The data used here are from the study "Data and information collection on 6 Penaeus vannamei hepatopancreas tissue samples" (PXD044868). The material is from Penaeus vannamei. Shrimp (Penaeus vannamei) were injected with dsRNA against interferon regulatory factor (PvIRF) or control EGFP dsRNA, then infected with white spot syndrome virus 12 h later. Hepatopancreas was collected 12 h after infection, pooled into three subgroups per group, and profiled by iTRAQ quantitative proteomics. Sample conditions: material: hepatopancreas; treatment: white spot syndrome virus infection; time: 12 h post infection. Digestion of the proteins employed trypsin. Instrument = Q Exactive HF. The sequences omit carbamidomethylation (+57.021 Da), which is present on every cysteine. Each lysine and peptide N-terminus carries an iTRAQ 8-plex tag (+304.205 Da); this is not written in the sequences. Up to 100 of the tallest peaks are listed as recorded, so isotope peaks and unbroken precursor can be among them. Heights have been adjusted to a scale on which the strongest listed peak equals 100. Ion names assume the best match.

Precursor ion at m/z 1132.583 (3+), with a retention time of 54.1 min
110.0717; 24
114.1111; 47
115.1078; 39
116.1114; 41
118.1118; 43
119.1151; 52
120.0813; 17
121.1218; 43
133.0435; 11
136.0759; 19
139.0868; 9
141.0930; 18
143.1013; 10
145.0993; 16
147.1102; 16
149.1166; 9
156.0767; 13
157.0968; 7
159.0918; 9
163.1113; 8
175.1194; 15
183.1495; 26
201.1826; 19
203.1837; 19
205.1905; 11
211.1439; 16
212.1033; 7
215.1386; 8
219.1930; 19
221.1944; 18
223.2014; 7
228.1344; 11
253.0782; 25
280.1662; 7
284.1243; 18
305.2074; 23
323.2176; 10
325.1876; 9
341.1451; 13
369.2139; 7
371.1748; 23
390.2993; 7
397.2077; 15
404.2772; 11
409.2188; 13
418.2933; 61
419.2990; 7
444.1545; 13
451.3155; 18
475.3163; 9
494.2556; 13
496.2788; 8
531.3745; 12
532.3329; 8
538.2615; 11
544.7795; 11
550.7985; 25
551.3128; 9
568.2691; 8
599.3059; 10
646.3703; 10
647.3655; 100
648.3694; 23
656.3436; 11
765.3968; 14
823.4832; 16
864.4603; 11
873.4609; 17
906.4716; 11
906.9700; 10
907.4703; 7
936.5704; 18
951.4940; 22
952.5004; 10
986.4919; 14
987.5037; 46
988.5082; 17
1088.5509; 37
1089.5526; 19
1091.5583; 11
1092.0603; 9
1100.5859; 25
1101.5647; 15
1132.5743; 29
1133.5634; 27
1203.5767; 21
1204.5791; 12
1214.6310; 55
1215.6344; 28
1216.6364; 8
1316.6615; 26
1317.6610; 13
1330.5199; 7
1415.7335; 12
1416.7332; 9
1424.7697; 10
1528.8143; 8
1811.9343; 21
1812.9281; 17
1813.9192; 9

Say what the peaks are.
  647.3655 b4
  418.2933 b1
  1214.6310 b9
  119.1151 reporter
  114.1111 reporter
  987.5037 b7
  121.1218 reporter
  118.1118 reporter
  116.1114 reporter
  115.1078 reporter
  1088.5509 y9
  1132.5743 precursor^3
  1215.6344 b9 13C
  183.1495 int(PI-28)
  1316.6615 y11
  1100.5859 b8
  110.0717 imm H
  648.3694 b4 13C
  371.1748 int(PIC)
  951.4940 y8
  1203.5767 y10
  1811.9343 y16
  1089.5526 y9 13C
  284.1243 int(PAD)
  1812.9281 y16 13C
  988.5082 b7 13C
  873.4609 b6
  211.1439 int(PI)
  175.1194 y1
  397.2077 int(PADL)
  765.3968 y6
  986.4919 y17^2
  409.2188 y3
  1317.6610 y11 13C
  341.1451 int(PEN)
  444.1545 int(CPAD)
  1204.5791 y10 13C
  1415.7335 y12
  228.1344 int(NI)
  864.4603 y7
  1091.5583 y19^2
  538.2615 y4
  133.0435 imm C(cam)
  544.7795 y9^2
  906.4716 y16^2
  906.9700 y16^2 13C
  952.5004 y8 13C
  1424.7697 b11
  1092.0603 y19^2 13C
  1813.9192 y16 13C2
  475.3163 b2
  325.1876 int(INP)
  1416.7332 y12 13C
  496.2788 int(PADLV)
  532.3329 b3
  1528.8143 y13
  1216.6364 b9 13C2
  907.4703 y16^2 13C2
  419.2990 b1 13C
  212.1033 int(NP)
  390.2993 a1

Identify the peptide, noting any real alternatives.
LGGDPENINPICPADLVIDHSVQVEFSR
Estimated confidence: very strong
Runners-up: none in contention